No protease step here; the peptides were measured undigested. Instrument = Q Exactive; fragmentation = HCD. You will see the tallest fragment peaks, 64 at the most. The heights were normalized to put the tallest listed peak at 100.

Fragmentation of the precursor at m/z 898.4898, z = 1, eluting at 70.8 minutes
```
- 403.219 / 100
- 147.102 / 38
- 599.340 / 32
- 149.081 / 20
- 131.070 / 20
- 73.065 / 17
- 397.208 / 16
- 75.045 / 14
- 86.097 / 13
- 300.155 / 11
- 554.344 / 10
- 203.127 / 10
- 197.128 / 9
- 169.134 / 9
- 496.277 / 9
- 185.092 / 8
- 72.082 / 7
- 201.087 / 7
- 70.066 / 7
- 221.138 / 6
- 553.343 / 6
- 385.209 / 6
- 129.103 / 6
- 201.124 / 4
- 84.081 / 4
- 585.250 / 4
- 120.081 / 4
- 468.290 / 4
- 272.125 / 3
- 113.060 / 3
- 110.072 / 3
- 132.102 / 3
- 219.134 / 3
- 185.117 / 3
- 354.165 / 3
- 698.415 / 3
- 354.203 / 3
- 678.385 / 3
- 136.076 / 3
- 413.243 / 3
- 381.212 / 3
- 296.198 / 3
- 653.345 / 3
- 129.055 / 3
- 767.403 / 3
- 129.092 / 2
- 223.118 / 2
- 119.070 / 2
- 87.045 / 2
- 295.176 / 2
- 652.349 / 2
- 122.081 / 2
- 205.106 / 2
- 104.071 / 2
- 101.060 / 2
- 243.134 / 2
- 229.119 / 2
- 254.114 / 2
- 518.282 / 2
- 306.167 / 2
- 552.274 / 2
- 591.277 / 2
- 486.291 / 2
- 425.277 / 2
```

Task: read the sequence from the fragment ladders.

Precursor: m/z 898.4898; charge: 1+; neutral mass: 897.483 Da.

y fragments, read from the C-terminus, starting with one water and one proton (19.018):
y1 132.102: +113.084 = L/I
y2 219.134: +87.032 = S
y3 306.167: +87.033 = S
y4 403.219: +97.052 = P
y6 599.340: +196.121 = a mass that would fit P + V
y7 698.415: +99.075 = V
Intact peptide (MH+) less the final y ion: 200.07 = a mass that would fit A + E, or C + P

With a proton (1.007) as the starting point, the b ladder from the N-terminus reads:
b2 201.087: +200.080 = a mass that would fit A + E, or C + P
b3 300.155: +99.068 = V
b4 397.208: +97.053 = P
b5 496.277: +99.069 = V

Result: [gap 200.080]VPVPSSL, incomplete where a mass is shown. Any L could be I.

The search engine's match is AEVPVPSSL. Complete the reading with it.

200.080 = AE (calculated 200.080)
Calculated mass 897.481 Da; observed 897.483 Da.

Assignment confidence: 0.99
Assigned peaks: Imm-P at 70.066 | Imm-V at 72.082 | Imm-L/I at 86.097 | y1 at 132.102 | VP-CO internal at 169.134 | PS internal at 185.092 | VP internal at 197.128 | b2 at 201.087 | y2-H2O at 201.124 | y2 at 219.134 | EV internal at 229.119 | PSS-H2O internal at 254.114 | PSS internal at 272.125 | VPV internal at 296.198 | b3 at 300.155 | y3 at 306.167 | PVPS internal at 381.212 | y4-H2O at 385.209 | b4 at 397.208 | y4 at 403.219 | b5 at 496.277 | y6 at 599.340 | y7 at 698.415